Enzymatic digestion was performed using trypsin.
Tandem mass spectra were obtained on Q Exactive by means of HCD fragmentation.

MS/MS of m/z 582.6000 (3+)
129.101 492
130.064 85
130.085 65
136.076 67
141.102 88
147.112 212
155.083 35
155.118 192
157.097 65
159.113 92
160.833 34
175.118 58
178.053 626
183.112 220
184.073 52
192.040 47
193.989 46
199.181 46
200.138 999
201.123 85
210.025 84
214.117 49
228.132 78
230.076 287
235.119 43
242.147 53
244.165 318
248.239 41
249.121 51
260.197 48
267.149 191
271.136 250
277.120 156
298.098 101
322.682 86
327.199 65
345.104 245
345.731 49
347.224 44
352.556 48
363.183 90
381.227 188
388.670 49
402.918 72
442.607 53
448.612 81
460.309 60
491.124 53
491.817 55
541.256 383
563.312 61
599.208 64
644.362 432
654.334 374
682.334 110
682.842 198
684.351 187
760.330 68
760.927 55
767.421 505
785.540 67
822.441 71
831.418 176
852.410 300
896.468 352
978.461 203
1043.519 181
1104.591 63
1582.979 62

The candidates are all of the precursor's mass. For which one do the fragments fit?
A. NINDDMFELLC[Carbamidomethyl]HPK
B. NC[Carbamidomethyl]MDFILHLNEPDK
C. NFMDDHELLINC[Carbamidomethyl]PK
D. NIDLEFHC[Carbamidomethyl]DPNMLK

A, sequence NINDDMFELLC[Carbamidomethyl]HPK. Looking at matched b and y ions, we get 10 for A, 2 for B, 2 for C and 3 for D.

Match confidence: 90%
What each peak is:
147.112 → y1
244.165 → y2
381.227 → y3
541.256 → y4
271.136 → y4++
654.334 → y5
767.421 → y6
896.468 → y7
1043.519 → y8
228.132 → b2
129.101 → y1-H2O
130.085 → y1-NH3
200.138 → a2
345.104 → internal NDD